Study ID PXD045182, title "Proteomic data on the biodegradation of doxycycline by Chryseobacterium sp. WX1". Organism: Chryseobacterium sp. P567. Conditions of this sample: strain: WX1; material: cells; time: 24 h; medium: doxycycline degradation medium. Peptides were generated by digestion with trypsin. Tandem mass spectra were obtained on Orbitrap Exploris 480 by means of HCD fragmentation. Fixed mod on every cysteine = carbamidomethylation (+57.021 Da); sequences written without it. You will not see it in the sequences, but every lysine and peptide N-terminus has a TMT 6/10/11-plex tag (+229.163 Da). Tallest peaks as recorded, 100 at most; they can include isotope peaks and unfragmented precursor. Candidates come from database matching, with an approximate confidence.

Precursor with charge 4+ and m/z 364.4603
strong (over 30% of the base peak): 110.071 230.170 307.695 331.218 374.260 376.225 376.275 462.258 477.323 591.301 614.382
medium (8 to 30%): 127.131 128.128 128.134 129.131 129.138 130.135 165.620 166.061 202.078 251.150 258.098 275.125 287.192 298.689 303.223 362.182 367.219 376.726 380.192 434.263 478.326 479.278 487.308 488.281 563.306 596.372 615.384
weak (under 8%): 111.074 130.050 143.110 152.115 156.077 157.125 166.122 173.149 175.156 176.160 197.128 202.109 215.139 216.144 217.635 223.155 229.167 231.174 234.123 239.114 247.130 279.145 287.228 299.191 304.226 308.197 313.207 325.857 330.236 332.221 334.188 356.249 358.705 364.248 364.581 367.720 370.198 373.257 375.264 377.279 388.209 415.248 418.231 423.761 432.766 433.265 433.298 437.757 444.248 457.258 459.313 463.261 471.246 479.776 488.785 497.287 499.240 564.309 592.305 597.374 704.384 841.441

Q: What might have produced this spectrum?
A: TMEIHHTK
Confidence: confident, 99%

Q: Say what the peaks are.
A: 110.07 imm. H; 111.07 imm. H isotope; 127.13 tag reporter; 128.13 tag reporter; 128.13 tag reporter; 129.13 tag reporter; 129.14 tag reporter; 130.14 tag reporter; 230.17 cleaved tag; 231.17 cleaved tag isotope; 239.11 internal HT; 247.13 internal HH-CO; 251.15 y(4) 3+; 275.13 internal HH; 298.69 y(3)-H2O 2+; 299.19 y(3)-H2O 2+ isotope; 303.22 a(1); 304.23 a(1) isotope; 307.70 y(3) 2+; 308.20 y(3) 2+ isotope; 331.22 b(1); 332.22 b(1) isotope; 362.18 internal EIH-H2O; 367.22 y(4)-H2O 2+; 367.72 y(4)-H2O 2+ isotope; 376.23 y(4) 2+; 376.28 y(1); 376.73 y(4) 2+ isotope; 377.28 y(1) isotope; 380.19 internal EIH; 388.21 internal IHH; 423.76 y(5)-H2O 2+; 432.77 y(5) 2+; 433.27 y(5) 2+ isotope; 434.26 a(2); 444.25 b(2)-H2O; 459.31 y(2)-H2O; 462.26 b(2); 463.26 b(2) isotope; 477.32 y(2); 478.33 y(2) isotope; 488.28 y(6)-H2O 2+; 488.79 y(6)-H2O 2+ isotope; 497.29 y(6) 2+; 563.31 a(3); 564.31 a(3) isotope; 591.30 b(3); 592.31 b(3) isotope; 596.37 y(3)-H2O; 597.37 y(3)-H2O isotope; 614.38 y(3); 615.38 y(3) isotope; 704.38 b(4); 841.44 b(5)

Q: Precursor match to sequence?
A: We calculate m/z 364.4602, so the error is +0.3 ppm.

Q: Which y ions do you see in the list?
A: y1, y2, y3, y4, y5 and y6.

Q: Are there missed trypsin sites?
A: No missed sites.